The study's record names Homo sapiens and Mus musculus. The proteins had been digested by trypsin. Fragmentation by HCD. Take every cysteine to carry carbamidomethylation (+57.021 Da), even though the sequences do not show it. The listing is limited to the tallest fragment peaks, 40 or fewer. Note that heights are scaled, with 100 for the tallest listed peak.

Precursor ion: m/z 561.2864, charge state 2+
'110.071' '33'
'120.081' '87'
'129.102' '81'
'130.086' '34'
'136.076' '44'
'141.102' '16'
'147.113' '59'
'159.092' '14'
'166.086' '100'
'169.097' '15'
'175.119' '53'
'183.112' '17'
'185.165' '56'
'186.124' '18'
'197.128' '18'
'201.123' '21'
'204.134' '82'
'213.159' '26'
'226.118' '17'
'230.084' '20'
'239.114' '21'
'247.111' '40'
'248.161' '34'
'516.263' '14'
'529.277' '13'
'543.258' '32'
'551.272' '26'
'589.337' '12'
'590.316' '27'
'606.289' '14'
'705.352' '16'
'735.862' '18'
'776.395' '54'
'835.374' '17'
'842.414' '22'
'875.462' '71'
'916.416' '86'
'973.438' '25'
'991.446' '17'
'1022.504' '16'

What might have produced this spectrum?
* VM(+15.99)VWNLDTK [0.99]

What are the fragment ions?
* 129.102 = y(1)-H2O
* 130.086 = y(1)-NH3
* 147.113 = y(1)
* 159.092 = imm(W)
* 183.112 = b(2)-CH4SO
* 247.111 = b(2)
* 248.161 = y(2)
* 590.316 = y(5)
* 776.395 = y(6)
* 875.462 = y(7)
* 1022.504 = y(8)

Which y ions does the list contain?
y1, y2, y5, y6, y7 and y8.

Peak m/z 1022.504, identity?
At m/z 1022.504: y(8), corresponding to the last 8 residues (MVWNLDTK), charge 1+.